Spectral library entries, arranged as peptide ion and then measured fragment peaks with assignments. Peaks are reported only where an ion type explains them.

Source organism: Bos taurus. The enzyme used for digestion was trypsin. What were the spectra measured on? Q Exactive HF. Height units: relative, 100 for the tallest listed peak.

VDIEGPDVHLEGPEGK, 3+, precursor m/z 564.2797
> 127.09: 5 "GP-28 internal"
> 129.10: 27 "y1-18"
> 130.09: 10 "y1-17"
> 147.11: 19 "y1"
> 155.08: 7 "GP internal"
> 186.12: 7 "y2-18"
> 187.11: 25 "a2"
> 201.12: 26 "DI-28 internal"
> 204.13: 29 "y2"
> 215.10: 39 "b2"
> 215.14: 16 "IE-28 internal"
> 229.12: 15 "DI internal"
> 237.13: 5 "VH internal"
> 243.13: 17 "IE internal"
> 270.11: 15 "GPD internal"
> 328.19: 9 "b3"
> 333.18: 11 "y3"
> 358.16: 8 "DIE internal"
> 369.18: 5 "GPDV internal"
> 457.23: 5 "b4"
> 483.25: 17 "y9^2+"
> 487.25: 29 "y5"
> 589.29: 20 "y11^2+"
> 608.80: 5 "y12-18^2+"
> 616.29: 15 "y6"
> 617.81: 100 "y12^2+"
> 673.32: 43 "y13-18^2+"
> 682.33: 32 "y13^2+"
> 729.37: 27 "y7"
> 738.86: 18 "y14^2+"
> 796.38: 12 "y15^2+"
> 866.44: 34 "y8"
> 965.50: 8 "y9"
> 1080.52: 5 "y10"
> 1234.61: 10 "y12"
Probability correct: 99%